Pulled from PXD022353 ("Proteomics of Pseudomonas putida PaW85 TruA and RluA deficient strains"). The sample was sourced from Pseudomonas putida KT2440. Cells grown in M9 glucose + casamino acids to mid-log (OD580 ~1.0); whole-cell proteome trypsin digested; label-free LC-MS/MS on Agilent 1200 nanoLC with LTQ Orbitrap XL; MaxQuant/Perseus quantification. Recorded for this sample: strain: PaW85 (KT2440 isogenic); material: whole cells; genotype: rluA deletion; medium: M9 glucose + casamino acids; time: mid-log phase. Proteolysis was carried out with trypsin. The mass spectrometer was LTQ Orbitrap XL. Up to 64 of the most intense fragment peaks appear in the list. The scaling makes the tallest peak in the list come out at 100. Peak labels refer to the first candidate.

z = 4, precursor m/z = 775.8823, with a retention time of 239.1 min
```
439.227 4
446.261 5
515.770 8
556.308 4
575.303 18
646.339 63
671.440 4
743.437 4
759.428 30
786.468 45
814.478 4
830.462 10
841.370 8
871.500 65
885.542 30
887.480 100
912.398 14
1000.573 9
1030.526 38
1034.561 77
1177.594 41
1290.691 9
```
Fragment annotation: 446.261 = y4; 575.303 = y5; 646.339 = y6; 759.428 = y7; 830.462 = y8; 887.480 = y9; 1000.573 = y10; 556.308 = b6; 439.227 = b5-H2O
Assignment: GLNTAVGDEGGFAPNLASNEDALGAIAEAVEK
ID confidence: 0.90
Modifications: none; Chemical formula: C132H210N36O50; Calculated monoisotopic mass: 3099.4997 Da; Precursor mass error: +0.1 ppm; Protein match: Enolase (eno, Q88MF9); Location: 201-232; Organism: Pseudomonas putida
Likely interfering peptide: IGVARDEAFAFIYGANLDLLR [z=3] - 743.437 = y6; 814.478 = y7; 871.500 = y8; 1030.526 = b10; 1034.561 = y9; 1177.594 = b11; 1290.691 = b12